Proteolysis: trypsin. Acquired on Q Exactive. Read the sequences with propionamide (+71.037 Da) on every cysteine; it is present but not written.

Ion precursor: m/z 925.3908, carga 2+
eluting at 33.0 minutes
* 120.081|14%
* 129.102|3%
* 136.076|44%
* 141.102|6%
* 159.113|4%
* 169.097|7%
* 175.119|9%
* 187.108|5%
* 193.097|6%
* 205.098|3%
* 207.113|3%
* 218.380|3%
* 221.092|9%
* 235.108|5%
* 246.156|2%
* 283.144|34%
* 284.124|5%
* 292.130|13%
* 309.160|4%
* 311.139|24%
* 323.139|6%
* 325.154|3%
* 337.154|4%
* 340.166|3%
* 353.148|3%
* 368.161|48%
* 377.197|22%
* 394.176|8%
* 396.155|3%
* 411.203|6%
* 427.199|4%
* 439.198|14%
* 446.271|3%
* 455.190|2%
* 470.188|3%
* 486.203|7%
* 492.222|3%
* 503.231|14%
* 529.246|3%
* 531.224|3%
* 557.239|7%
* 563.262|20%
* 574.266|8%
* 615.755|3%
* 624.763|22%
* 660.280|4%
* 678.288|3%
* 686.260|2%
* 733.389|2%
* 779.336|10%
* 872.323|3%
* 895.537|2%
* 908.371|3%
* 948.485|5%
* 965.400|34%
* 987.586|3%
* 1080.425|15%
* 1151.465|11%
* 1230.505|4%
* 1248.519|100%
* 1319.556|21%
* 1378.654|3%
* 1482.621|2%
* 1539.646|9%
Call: YFGYAPADGETDADMAR - high, 99%
Mods: none
Molecular formula: C80H112N20O29S
Explained intensity: 84%
Bonds covered: 15 of 16
Observed mass: 1848.767 Da
Order not fixed by the main ion series: Y1-F2
Explained peaks:
* 120.081|14% [immonium F]
* 129.102|3% [unknown]
* 136.076|44% [immonium Y]
* 141.102|6% [internal-AP-CO]
* 159.113|4% [unknown]
* 169.097|7% [internal-AP]
* 175.119|9% [y1]
* 187.108|5% [unknown]
* 193.097|6% [internal-GY-CO]
* 205.098|3% [internal-FG]
* 207.113|3% [internal-YA-CO]
* 218.380|3% [unknown]
* 221.092|9% [internal-GY]
* 235.108|5% [internal-YA]
* 246.156|2% [y2]
* 283.144|34% [a2]
* 284.124|5% [internal-PAD]
* 292.130|13% [internal-GYA]
* 309.160|4% [unknown]
* 311.139|24% [b2]
* 323.139|6% [unknown]
* 325.154|3% [unknown]
* 337.154|4% [unknown]
* 340.166|3% [a3]
* 353.148|3% [unknown]
* 368.161|48% [b3]
* 377.197|22% [y3]
* 394.176|8% [unknown]
* 396.155|3% [unknown]
* 411.203|6% [unknown]
* 427.199|4% [unknown]
* 439.198|14% [internal-FGYA]
* 446.271|3% [unknown]
* 455.190|2% [unknown]
* 470.188|3% [internal-PADGE]
* 486.203|7% [unknown]
* 492.222|3% [y4]
* 503.231|14% [a4]
* 529.246|3% [unknown]
* 531.224|3% [b4]
* 557.239|7% [unknown]
* 563.262|20% [y5]
* 574.266|8% [unknown]
* 615.755|3% [y12-H2O^2]
* 624.763|22% [y12^2]
* 660.280|4% [y13^2]
* 678.288|3% [y6]
* 686.260|2% [unknown]
* 733.389|2% [unknown]
* 779.336|10% [y7]
* 872.323|3% [unknown]
* 895.537|2% [unknown]
* 908.371|3% [y8]
* 948.485|5% [unknown]
* 965.400|34% [y9]
* 987.586|3% [unknown]
* 1080.425|15% [y10]
* 1151.465|11% [y11]
* 1230.505|4% [y12-H2O]
* 1248.519|100% [y12]
* 1319.556|21% [y13]
* 1378.654|3% [unknown]
* 1482.621|2% [y14]
* 1539.646|9% [y15]